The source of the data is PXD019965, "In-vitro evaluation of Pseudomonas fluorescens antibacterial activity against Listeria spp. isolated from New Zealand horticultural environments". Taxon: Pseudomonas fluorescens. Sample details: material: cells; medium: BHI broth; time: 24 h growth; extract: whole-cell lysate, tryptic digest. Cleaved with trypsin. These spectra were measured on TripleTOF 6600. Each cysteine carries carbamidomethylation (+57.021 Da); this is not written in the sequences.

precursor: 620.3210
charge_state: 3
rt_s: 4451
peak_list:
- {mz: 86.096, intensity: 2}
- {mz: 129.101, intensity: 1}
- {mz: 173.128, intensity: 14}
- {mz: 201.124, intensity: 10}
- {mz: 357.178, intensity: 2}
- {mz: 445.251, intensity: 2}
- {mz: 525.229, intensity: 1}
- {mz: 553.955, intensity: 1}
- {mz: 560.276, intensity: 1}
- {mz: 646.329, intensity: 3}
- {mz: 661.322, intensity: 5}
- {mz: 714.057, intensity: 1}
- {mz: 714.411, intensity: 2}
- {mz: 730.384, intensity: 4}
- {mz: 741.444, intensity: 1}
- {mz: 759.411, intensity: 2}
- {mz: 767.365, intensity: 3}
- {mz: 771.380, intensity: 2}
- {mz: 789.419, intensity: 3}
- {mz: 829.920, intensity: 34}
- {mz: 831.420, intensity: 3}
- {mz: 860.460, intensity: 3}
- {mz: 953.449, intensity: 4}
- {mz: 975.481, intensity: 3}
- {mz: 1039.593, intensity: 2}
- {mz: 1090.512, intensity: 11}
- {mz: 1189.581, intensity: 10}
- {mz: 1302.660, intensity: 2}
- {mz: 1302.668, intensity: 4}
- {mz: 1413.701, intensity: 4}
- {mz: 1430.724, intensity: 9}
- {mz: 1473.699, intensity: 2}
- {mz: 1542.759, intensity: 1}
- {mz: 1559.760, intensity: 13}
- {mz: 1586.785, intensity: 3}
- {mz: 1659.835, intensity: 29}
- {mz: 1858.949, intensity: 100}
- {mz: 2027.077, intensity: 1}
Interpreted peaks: {"86.096": "immonium L/I", "173.128": "a2", "201.124": "b2", "357.178": "internal VEQ", "445.251": "y4", "560.276": "y5", "661.322": "y6", "771.380": "y14-H2O^2+", "789.419": "y7", "829.920": "y15^2+", "860.460": "y8", "975.481": "y9", "1090.512": "y10", "1189.581": "y11", "1302.668": "y12", "1413.701": "y13-NH3", "1430.724": "y13", "1542.759": "y14-NH3", "1559.760": "y14", "1858.949": "prec"}
Proposed sequence: TVVEQLVDDAKTDAQAR
Posterior probability: 0.99
Elemental formula: C77H131N23O30
Theoretical neutral mass: 1857.9432 Da
Precursor error: -1.1 ppm
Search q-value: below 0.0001
Precursor neutral mass: 1857.941 Da